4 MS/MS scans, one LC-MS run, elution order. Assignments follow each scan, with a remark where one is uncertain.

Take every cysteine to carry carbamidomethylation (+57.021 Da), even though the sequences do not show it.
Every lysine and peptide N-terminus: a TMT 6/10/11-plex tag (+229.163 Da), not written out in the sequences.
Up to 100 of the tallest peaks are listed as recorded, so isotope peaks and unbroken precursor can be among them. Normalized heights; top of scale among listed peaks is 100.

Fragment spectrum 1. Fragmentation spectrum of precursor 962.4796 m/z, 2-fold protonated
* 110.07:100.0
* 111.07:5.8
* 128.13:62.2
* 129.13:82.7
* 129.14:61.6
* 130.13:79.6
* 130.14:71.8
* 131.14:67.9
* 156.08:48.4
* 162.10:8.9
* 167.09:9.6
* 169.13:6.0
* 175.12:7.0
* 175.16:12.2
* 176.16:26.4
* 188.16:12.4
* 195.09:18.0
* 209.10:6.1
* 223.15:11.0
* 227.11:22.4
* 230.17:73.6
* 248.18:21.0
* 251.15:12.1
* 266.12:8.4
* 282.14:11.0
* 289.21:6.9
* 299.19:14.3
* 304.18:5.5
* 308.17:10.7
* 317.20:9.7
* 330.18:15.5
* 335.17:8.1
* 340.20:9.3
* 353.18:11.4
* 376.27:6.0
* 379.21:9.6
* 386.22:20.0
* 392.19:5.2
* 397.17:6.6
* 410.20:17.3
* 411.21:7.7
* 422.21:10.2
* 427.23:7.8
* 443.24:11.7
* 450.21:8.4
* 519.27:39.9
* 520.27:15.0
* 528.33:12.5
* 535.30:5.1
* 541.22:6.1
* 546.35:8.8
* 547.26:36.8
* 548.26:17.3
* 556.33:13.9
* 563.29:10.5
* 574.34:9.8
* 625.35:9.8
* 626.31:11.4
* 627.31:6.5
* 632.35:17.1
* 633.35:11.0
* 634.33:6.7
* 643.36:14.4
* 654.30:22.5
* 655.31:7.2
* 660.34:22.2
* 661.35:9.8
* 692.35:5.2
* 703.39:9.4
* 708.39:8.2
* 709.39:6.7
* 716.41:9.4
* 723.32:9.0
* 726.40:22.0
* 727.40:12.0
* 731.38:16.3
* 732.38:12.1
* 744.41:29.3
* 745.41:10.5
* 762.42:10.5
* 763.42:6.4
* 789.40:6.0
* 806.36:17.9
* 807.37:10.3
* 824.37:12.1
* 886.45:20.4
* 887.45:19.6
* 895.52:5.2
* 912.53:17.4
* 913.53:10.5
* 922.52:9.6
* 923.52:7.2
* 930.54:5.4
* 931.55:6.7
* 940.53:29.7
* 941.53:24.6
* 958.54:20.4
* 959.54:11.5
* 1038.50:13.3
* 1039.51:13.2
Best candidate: S(+79.97)SGLSTPVPPSAGHLAH
Estimated probability: 0.70
Other possibilities: SS(+79.97)GLSTPVPPSAGHLAH [0.25]
Too few site-determining ions to place the modification firmly.
From protein: KN motif and ankyrin repeat domain-containing protein 2 (KANK2, Q63ZY3)
Assignments, assuming the first:
y_1 156.08
y_2 227.11
y_3 340.20
y_7 692.35
y_8 789.40
y_9 886.45
b_1 397.17
b_3 541.22
b_4 654.30
b_8 1038.50
y_2-H2O 209.10
b_2-H3PO4 386.22
b_3-H3PO4 443.24
b_4-H3PO4 556.33
b_5-H3PO4 643.36
b_5-H2O 723.32
b_6-H3PO4 744.41
b_6-H2O 824.37
b_8-H3PO4 940.53
a_4 626.31
internal AGH 266.12
internal PPS 282.14
internal GHL 308.17
internal PPSA 353.18
internal AGHL 379.21
internal PPSAG 410.20
internal PSAGH 450.21
internal PPSAGH 547.26
internal PSAGHL 563.29
imm H 110.07
tag ion 230.17
reporter 128.13
reporter 129.13
reporter 129.14
reporter 130.13
reporter 130.14
reporter 131.14
imm H 13C 111.07
internal PPSAG 13C 411.21
internal PPSAGH 13C 548.26
a_4 13C 627.31
b_4 13C 655.31
b_6-H3PO4 13C 745.41
y_9 13C 887.45
b_8-H3PO4 13C 941.53
b_8 13C 1039.51

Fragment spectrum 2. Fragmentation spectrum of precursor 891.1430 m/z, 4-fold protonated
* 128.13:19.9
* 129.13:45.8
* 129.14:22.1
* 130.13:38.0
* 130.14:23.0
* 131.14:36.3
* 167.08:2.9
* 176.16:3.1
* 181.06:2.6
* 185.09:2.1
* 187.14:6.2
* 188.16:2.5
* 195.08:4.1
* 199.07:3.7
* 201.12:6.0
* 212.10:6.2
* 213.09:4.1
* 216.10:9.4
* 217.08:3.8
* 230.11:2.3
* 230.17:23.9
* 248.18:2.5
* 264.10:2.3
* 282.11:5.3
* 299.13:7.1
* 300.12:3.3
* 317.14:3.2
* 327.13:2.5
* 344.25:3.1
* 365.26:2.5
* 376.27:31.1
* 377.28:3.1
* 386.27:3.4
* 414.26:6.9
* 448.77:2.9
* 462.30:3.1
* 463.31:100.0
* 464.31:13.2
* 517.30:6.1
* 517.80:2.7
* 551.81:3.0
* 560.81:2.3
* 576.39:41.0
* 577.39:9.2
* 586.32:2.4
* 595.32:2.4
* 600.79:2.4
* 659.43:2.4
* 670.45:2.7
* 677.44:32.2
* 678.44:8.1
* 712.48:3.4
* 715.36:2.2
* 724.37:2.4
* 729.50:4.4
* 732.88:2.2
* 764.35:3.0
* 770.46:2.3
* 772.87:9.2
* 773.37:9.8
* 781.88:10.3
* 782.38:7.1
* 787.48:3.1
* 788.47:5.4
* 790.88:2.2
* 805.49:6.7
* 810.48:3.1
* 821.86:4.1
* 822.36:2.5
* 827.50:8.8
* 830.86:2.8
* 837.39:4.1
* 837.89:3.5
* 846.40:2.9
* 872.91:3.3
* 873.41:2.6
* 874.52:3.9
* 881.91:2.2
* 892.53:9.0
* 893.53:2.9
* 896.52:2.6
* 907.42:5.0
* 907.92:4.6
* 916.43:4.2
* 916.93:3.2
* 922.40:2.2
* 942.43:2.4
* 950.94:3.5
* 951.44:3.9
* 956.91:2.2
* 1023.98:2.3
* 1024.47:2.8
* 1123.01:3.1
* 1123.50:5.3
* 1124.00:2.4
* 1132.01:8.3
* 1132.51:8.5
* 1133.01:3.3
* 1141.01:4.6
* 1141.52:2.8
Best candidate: RGLRDS(+79.97)HSSEEDEASS(+79.97)QTDLS(+79.97)QTISK
Estimated probability: 0.15
Other possibilities: RGLRDS(+79.97)HSSEEDEAS(+79.97)SQTDLS(+79.97)QTISK [0.15]; RGLRDS(+79.97)HSS(+79.97)EEDEASSQTDLS(+79.97)QTISK [0.15]; RGLRDS(+79.97)HS(+79.97)SEEDEASSQTDLS(+79.97)QTISK [0.10]
Too few site-determining ions to place the modification firmly.
Assignments, assuming the first:
y_1 376.27
y_2 463.31
y_3 576.39
y_4 677.44
y_5 805.49
y_10²⁺ 715.36
b_1 386.27
b_4 712.48
b_5 827.50
b_5²⁺ 414.26
y_4-H2O 659.43
y_5-H2O 787.48
y_5-NH3 788.47
y_6-H3PO4 874.52
y_15-H3PO4²⁺ 950.94
y_18-H3PO4²⁺ 1123.50
b_5-NH3 810.48
b_6-H3PO4 896.52
b_6-H3PO4²⁺ 448.77
b_7-H3PO4²⁺ 517.30
b_8-H3PO4²⁺ 560.81
b_8-H2O²⁺ 600.79
b_12-H3PO4²⁺ 790.88
b_12-H2O²⁺ 830.86
internal SE-H2O 199.07
internal IS 201.12
internal QT-H2O 212.10
internal SE 217.08
internal QT 230.11
tag ion 230.17
reporter 128.13
reporter 129.13
reporter 129.14
reporter 130.13
reporter 130.14
reporter 131.14
y_1 13C 377.28
y_2 13C 464.31
b_7-H3PO4²⁺ 13C 517.80
y_3 13C 577.39
y_4 13C 678.44
y_15-H3PO4²⁺ 13C 951.44
y_18-H3PO4²⁺ 13C 1124.00

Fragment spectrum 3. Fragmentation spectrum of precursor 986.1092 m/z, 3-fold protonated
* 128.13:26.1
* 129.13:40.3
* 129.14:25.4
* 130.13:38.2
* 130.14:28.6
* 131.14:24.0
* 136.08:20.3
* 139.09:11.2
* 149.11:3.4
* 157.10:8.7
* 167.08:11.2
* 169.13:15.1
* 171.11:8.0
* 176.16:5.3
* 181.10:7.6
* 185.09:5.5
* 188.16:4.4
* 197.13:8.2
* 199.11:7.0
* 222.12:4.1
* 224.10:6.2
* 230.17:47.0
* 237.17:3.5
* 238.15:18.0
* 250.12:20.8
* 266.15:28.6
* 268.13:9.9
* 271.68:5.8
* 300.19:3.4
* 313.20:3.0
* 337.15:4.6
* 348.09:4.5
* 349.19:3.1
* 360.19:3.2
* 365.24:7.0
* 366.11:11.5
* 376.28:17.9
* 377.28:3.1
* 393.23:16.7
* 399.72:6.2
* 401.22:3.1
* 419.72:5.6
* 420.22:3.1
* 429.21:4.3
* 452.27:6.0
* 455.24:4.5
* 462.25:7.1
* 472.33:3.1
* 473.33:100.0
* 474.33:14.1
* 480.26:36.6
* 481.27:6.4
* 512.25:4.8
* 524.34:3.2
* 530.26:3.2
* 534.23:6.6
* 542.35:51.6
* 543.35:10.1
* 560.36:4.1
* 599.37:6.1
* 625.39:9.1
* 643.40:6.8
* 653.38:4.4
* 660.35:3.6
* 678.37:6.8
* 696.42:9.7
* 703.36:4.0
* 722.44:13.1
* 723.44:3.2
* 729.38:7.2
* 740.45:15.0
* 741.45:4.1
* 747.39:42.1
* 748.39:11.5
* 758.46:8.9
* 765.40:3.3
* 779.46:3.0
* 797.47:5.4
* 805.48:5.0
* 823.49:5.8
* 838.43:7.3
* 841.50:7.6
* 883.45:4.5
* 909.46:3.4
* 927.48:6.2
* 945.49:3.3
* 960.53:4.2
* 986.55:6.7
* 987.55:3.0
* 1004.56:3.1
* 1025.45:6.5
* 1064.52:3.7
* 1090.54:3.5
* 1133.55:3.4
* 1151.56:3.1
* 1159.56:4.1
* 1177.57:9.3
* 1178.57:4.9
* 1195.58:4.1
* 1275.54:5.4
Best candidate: YSPTSPT(+79.97)Y(+79.97)SPTSPVYTPTS(+79.97)PK
Estimated probability: 0.75
Other possibilities: YSPTSPT(+79.97)YSPTS(+79.97)PVYTPT(+79.97)SPK [0.10]
Too few site-determining ions to place the modification firmly.
From protein: DNA-directed RNA polymerase II subunit RPB1 (POLR2A, P24928)
Assignments, assuming the first:
y_1 376.28
y_2 473.33
y_2²⁺ 237.17
y_5 838.43
y_5²⁺ 419.72
b_1 393.23
b_2 480.26
b_4 678.37
b_5 765.40
y_3-H3PO4 542.35
y_3-H3PO4²⁺ 271.68
y_4-H3PO4 643.40
y_5-H3PO4 740.45
y_6-H3PO4 841.50
y_7-H3PO4 1004.56
b_2-H2O 462.25
b_4-H2O 660.35
b_5-H2O 747.39
b_7-H3PO4 945.49
b_7-H2O 1025.45
b_9-H3PO4 1275.54
a_1 365.24
a_2 452.27
internal SP-CO 157.10
internal SP-H2O 167.08
internal PV-CO 169.13
internal PT-CO 171.11
internal PT-H2O 181.10
internal SP 185.09
internal PV 197.13
internal PT 199.11
internal SPT(+79.97)-H2O 348.09
internal PVY 360.19
internal SPT(+79.97) 366.11
imm Y 136.08
tag ion 230.17
reporter 128.13
reporter 129.13
reporter 129.14
reporter 130.13
reporter 130.14
reporter 131.14
y_1 13C 377.28
y_5²⁺ 13C 420.22
y_2 13C 474.33
b_2 13C 481.27
y_3-H3PO4 13C 543.35
y_5-H3PO4 13C 741.45
b_5-H2O 13C 748.39

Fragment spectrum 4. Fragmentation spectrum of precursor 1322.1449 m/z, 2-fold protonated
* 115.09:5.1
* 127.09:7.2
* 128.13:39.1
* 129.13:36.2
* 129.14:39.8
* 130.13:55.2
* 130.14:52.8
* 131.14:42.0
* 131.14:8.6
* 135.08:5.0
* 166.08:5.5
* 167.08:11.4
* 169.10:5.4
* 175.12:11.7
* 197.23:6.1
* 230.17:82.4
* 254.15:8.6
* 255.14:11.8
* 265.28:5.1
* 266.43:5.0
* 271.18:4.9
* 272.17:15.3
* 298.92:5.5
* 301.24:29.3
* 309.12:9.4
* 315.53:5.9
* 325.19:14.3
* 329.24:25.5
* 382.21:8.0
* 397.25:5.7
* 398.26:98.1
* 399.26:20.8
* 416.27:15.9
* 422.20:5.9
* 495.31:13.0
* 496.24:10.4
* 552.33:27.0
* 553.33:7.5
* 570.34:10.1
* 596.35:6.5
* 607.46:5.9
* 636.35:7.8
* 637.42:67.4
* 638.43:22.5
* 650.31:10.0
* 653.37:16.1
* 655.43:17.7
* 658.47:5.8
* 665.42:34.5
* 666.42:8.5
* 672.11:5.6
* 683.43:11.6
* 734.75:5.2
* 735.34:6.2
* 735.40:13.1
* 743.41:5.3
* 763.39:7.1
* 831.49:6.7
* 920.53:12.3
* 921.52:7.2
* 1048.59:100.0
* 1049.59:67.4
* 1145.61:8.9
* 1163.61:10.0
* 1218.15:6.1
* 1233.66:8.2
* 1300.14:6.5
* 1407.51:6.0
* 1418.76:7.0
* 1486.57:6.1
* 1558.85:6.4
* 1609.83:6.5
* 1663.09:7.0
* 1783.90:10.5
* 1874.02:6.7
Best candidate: VS(+79.97)PGLPS(+79.97)PNLEN(+0.98)GAPAVGPVQPR
Estimated probability: 0.90
Other possibilities: none close
Precursor error: +1.6 ppm | Backbone bonds with an ion: 11 of 22 | From protein: LIM domain-containing protein 1 (LIMD1, Q9UGP4)
Assignments:
y_1 175.12
y_2 272.17
y_5 596.35
y_6 653.37
y_9 920.53
y_11 1048.59
y_12 1163.61
b_1 329.24
b_2 496.24
b_4 650.31
b_5 763.39
y_2-NH3 255.14
y_6-NH3 636.35
b_2-H3PO4 398.26
b_3-H3PO4 495.31
b_4-H3PO4 552.33
b_5-H3PO4 665.42
a_1 301.24
a_5 735.40
internal AP 169.10
internal VGP 254.15
internal PNL 325.19
internal GPVQ 382.21
tag ion 230.17
reporter 128.13
reporter 129.13
reporter 129.14
reporter 130.13
reporter 130.14
reporter 131.14
reporter 131.14
b_2-H3PO4 13C 399.26
b_4-H3PO4 13C 553.33
b_5-H3PO4 13C 666.42
y_11 13C 1049.59

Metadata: Species: Homo sapiens. Proteins were digested with trypsin. Measurements were performed with Q Exactive as the instrument.